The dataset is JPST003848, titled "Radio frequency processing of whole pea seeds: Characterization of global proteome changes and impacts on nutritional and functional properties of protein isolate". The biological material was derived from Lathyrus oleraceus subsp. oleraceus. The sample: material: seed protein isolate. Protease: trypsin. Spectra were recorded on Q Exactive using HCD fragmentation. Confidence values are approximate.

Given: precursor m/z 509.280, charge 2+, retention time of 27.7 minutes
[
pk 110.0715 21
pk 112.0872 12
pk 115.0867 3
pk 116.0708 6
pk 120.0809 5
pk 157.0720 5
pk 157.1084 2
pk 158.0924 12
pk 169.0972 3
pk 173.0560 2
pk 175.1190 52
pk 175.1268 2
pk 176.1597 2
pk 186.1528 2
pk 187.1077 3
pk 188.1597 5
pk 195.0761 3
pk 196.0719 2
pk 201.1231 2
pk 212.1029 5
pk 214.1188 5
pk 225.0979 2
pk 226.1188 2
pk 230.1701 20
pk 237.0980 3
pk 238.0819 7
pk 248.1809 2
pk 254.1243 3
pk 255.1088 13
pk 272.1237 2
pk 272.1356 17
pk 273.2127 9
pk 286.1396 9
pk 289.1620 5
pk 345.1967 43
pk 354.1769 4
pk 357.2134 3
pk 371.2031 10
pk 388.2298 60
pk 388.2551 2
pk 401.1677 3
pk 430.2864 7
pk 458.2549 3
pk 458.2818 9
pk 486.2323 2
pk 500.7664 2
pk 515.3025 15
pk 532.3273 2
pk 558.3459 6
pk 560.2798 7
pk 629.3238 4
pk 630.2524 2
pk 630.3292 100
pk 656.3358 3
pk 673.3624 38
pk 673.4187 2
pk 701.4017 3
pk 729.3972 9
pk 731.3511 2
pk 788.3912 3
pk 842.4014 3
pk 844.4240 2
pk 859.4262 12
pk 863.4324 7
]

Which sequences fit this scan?
[+229.1629]-DIGDVNR, probability 99%

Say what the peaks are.
175.1190 [y1], 289.1620 [y2], 388.2298 [y3], 560.2798 [y5], 673.3624 [y6], 345.1967 [b1], 458.2818 [b2], 515.3025 [b3], 630.3292 [b4], 729.3972 [b5], 157.1084 [y1-H2O], 158.0924 [y1-NH3], 272.1356 [y2-NH3], 371.2031 [y3-NH3], 486.2323 [y4-NH3], 656.3358 [y6-NH3], 430.2864 [a2], 701.4017 [a5], 500.7664 [p-NH3(2+)], 173.0560 [GD internal], 214.1188 [VN internal], 272.1237 [GDV internal], 286.1396 [IGD internal], 112.0872 [immonium R-NH3], 230.1701 [whole tag]

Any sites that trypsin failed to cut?
No missed cleavages.

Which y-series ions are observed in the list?
y1, y2, y3, y5 and y6.

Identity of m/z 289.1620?
The peak at m/z 289.1620 belongs to y2, i.e. the last 2 residues (NR), charge 1+.

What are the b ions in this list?
b1, b2, b3, b4 and b5.